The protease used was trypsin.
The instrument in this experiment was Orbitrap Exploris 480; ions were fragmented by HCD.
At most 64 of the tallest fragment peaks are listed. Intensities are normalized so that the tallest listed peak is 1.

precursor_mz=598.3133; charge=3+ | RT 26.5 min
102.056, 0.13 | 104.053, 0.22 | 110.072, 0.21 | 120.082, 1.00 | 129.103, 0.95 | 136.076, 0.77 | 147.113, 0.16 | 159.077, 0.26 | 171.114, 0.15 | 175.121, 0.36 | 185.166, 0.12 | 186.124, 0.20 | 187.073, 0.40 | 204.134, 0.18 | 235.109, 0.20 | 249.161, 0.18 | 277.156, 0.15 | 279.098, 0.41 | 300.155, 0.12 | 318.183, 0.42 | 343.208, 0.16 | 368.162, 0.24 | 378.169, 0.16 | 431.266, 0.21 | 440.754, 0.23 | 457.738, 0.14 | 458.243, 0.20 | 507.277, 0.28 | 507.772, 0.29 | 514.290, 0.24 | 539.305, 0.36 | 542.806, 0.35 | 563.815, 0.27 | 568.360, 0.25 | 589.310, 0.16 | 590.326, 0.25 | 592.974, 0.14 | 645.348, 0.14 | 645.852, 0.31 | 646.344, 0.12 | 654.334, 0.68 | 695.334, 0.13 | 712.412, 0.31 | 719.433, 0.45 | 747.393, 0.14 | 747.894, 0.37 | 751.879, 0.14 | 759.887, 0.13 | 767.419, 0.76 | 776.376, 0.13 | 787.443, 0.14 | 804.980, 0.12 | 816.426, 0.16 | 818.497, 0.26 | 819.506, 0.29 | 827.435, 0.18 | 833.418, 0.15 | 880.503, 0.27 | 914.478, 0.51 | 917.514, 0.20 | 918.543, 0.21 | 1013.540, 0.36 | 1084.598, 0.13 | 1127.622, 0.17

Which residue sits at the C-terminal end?
Arginine, written R.

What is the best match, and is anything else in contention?
GELGFYIVSDGSPKPAR - 99%

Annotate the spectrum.
102.056 imm(E) | 120.082 imm(F) | 136.076 imm(Y) | 159.077 a2 | 175.121 y1 | 187.073 b2 | 300.155 b3 | 318.183 internal LGF | 343.208 y3 | 368.162 internal GFY | 457.738 y9²⁺ | 507.277 y10²⁺ | 563.815 y11²⁺ | 568.360 y5 | 645.348 y12²⁺ | 712.412 y7 | 747.393 y14²⁺ | 827.435 y8 | 914.478 y9 | 1013.540 y10